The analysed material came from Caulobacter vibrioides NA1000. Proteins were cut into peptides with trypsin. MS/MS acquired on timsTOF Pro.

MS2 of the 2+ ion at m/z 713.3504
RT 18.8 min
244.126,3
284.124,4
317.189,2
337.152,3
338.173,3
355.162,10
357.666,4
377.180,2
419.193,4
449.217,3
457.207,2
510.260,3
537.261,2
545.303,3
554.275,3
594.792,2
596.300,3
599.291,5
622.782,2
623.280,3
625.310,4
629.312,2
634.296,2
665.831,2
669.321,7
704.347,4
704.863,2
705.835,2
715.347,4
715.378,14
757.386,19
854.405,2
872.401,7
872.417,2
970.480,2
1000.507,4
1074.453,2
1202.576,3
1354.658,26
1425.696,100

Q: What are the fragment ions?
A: 317.189 = y3; 545.303 = y5; 757.386 = y7; 872.417 = y8; 1000.507 = y9; 629.312 = y12++; 1354.658 = y13; 355.162 = b4; 669.321 = b7; 854.405 = y8-H2O; 337.152 = b4-H2O; 537.261 = b6-NH3; 704.347 = prec-H2O++; 1425.696 = prec; 284.124 = internal PAD

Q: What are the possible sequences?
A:
  APADAKDPDLDAAR (prob. 99%)

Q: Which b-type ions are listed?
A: b4 and b7.

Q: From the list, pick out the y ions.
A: y3, y5, y7, y8, y9, y12 and y13.

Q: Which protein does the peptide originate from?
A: Thioredoxin (CCNA_00109, A0A0H3C5Z7), residues 190 to 203.

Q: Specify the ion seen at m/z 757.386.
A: The annotation at m/z 757.386 is y7, which stands for the last 7 residues (PDLDAAR), charge 1+.